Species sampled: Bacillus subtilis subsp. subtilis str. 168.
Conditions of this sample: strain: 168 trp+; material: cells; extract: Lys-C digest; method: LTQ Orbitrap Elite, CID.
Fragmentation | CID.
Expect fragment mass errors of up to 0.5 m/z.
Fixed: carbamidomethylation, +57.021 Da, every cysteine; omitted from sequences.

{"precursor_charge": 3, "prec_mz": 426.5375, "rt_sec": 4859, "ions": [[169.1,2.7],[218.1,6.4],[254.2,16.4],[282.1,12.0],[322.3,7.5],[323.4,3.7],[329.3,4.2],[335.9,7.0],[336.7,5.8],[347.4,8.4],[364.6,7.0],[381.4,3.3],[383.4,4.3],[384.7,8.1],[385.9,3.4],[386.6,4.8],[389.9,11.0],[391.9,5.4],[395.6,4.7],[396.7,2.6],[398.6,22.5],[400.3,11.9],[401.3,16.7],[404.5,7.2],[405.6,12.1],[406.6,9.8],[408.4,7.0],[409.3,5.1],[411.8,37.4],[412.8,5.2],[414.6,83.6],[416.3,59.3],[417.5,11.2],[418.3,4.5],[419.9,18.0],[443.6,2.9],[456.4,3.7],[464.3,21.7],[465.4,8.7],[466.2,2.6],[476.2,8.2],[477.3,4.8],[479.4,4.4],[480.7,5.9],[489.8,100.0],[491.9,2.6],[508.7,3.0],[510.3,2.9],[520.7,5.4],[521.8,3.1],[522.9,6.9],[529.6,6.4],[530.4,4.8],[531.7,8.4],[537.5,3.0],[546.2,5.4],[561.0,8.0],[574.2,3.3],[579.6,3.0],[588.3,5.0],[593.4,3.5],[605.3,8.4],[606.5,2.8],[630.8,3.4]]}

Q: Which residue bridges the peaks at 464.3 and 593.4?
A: Peak-to-peak difference 129.1; matches glutamate (E), residue mass 129.0.

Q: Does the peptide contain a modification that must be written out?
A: No, there is none to report.

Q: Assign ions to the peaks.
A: 464.3: y3, 593.4: y4, 416.3: y6^2, 489.8: y7^2, 282.1: b3-H2O, 398.6: b7-H2O^2, 465.4: y3 M+1

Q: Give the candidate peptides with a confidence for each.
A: EGIFHTEWMK - 98%

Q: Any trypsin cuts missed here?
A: Zero.

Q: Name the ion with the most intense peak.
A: The peak at m/z 489.8 is y7^2: the last 7 residues (FHTEWMK), charge 2+.